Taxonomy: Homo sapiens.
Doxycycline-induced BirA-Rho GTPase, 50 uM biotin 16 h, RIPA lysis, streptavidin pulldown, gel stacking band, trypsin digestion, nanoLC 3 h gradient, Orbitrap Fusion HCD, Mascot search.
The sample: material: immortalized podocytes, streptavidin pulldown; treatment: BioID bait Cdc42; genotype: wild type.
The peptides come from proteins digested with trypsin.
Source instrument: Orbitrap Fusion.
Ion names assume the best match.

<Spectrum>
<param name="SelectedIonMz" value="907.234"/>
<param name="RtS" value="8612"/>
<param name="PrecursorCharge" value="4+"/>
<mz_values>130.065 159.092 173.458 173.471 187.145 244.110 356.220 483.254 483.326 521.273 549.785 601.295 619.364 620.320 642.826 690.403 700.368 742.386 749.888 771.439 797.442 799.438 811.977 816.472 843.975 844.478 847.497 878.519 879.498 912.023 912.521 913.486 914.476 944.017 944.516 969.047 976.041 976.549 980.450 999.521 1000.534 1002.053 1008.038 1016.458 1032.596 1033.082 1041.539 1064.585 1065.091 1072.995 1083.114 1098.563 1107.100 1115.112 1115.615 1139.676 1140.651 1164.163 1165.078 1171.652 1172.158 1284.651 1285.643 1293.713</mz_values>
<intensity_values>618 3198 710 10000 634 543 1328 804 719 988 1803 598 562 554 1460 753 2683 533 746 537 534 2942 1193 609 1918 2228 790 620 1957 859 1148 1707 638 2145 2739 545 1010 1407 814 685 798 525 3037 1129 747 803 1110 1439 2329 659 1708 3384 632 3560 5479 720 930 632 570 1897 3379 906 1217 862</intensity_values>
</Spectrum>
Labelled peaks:
- 619.364: y5
- 690.403: y6
- 843.975: y15++
- 879.498: y16++
- 944.017: y17++
- 1008.038: y18++
- 1064.585: y19++
- 1115.112: y20++
- 1171.652: y21++
- 601.295: b5
- 700.368: b6
- 799.438: b7
- 913.486: b8
- 1041.539: b9
- 521.273: b9++
- 1098.563: b10
- 549.785: b10++
- 1284.651: b11
- 642.826: b11++
- 749.888: b13++
- 811.977: y15-CH4SO++
- 847.497: y16-CH4SO++
- 912.023: y17-CH4SO++
- 976.041: y18-CH4SO++
- 1032.596: y19-CH4SO++
- 1083.114: y20-CH4SO++
- 771.439: a7
- 244.110: int GW
- 159.092: immonium W
- 844.478: y15++ M+1
- 912.521: y17-CH4SO++ M+1
- 944.516: y17++ M+1
- 976.549: y18-CH4SO++ M+1
- 1065.091: y19++ M+1
- 1115.615: y20++ M+1
- 1172.158: y21++ M+1
Candidate sequences: {"RVEESVVNQGWITLQEAGINLDRNTLAAM(ox)LIR": "probable, 90%"}
Chemical formula: C156H261N47O50S
Intensity explained: 69%
Bond coverage: 15 of 31
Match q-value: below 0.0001
Source protein: Bifunctional ligase/repressor BirA (birA, P06709)
Protein positions: 213-244